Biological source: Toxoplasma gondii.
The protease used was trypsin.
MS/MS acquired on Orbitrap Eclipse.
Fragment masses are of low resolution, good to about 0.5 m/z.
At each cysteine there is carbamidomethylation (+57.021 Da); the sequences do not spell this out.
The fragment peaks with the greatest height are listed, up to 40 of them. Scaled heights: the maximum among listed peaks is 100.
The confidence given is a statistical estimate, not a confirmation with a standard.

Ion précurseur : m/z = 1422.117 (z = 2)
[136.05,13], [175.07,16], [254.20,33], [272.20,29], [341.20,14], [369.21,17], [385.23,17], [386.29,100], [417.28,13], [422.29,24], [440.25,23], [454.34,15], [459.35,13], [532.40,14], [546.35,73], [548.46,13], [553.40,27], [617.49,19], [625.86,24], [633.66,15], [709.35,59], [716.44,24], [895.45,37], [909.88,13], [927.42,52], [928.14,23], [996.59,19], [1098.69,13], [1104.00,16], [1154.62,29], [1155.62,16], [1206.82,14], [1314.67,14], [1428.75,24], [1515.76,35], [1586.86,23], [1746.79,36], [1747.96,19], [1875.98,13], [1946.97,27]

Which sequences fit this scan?
ASLLYSVYAECASNCGTTWYCPGGR
Estimated confidence: firm, 99%

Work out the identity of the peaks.
Imm-Y (136.05) | y1 (175.07) | b3-H2O (254.20) | b3 (272.20) | y4-NH3 (369.21) | b4 (385.23) | y4 (386.29) | y5 (546.35) | b5 (548.46) | b6-H2O (617.49) | y6 (709.35) | b7-H2O (716.44) | y7 (895.45) | y8 (996.59) | y10 (1154.62) | y10 iso1 (1155.62) | y11 (1314.67) | y12 (1428.75) | y13 (1515.76) | y14 (1586.86) | y15 (1746.79) | y15 iso1 (1747.96) | y16 (1875.98) | y17 (1946.97)